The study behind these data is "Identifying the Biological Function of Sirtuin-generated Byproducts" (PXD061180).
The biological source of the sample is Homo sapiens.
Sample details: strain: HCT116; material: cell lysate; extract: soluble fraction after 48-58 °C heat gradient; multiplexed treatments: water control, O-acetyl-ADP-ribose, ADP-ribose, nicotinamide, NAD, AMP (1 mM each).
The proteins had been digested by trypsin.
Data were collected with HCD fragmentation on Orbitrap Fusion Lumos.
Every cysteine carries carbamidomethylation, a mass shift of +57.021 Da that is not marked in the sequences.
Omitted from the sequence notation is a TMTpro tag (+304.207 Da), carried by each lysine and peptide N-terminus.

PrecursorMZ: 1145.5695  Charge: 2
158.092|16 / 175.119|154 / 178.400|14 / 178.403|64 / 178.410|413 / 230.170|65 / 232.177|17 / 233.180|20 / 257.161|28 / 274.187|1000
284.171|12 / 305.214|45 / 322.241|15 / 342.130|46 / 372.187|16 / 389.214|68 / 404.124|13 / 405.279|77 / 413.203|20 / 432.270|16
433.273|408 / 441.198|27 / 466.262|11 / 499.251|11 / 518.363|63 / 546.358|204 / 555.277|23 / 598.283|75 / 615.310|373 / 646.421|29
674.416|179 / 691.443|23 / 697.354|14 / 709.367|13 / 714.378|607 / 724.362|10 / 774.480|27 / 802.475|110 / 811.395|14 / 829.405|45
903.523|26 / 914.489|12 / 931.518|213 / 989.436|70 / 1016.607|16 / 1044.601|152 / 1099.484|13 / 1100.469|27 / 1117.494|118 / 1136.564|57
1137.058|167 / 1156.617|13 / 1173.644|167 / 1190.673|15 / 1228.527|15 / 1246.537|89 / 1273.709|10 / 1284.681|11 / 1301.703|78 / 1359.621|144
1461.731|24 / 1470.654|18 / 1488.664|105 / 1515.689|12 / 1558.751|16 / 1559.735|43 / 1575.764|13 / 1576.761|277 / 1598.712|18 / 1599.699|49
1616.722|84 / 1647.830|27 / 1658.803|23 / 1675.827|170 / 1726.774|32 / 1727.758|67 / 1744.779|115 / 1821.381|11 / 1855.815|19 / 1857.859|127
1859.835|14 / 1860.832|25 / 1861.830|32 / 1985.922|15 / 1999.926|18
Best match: QIQQELEQCDVPEDVR, 99%
Modifications: only the fixed ones
Calculated monoisotopic mass: 2289.1232 Da
Matched intensity: 88%
Bonds covered: 14 of 15
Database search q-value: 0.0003
Source protein: RNA-binding protein NOB1 (NOB1, Q9ULX3)
Taxon: Homo sapiens
Stretches of unproven order: P12-E13
Matched peaks:
- 158.092: y1-NH3
- 175.119: y1
- 257.161: y2-NH3
- 274.187: y2
- 305.214: intact tag
- 342.130: int. PED
- 372.187: y3-NH3
- 389.214: y3
- 404.124: int. QCD
- 405.279: a1
- 433.273: b1
- 441.198: int. DVPE
- 499.251: int. IQQE
- 518.363: a2
- 546.358: b2
- 598.283: y5-NH3
- 615.310: y5
- 646.421: a3
- 674.416: b3
- 697.354: y6-NH3
- 714.378: y6
- 774.480: a4
- 802.475: b4
- 811.395: y7-H2O
- 829.405: y7
- 903.523: a5
- 914.489: b5-NH3
- 931.518: b5
- 989.436: y8
- 1016.607: a6
- 1044.601: b6
- 1099.484: y9-H2O
- 1100.469: y9-NH3
- 1117.494: y9
- 1136.564: prec-H2O(2+)
- 1137.058: prec-NH3(2+)
- 1156.617: b7-NH3
- 1173.644: b7
- 1228.527: y10-H2O
- 1246.537: y10
- 1273.709: a8
- 1284.681: b8-NH3
- 1301.703: b8
- 1359.621: y11
- 1461.731: b9
- 1470.654: y12-H2O
- 1488.664: y12
- 1558.751: b10-H2O
- 1559.735: b10-NH3
- 1576.761: b10
- 1598.712: y13-H2O
- 1599.699: y13-NH3
- 1616.722: y13
- 1647.830: a11
- 1658.803: b11-NH3
- 1675.827: b11
- 1726.774: y14-H2O
- 1727.758: y14-NH3
- 1744.779: y14
- 1857.859: y15
- 1999.926: b14-NH3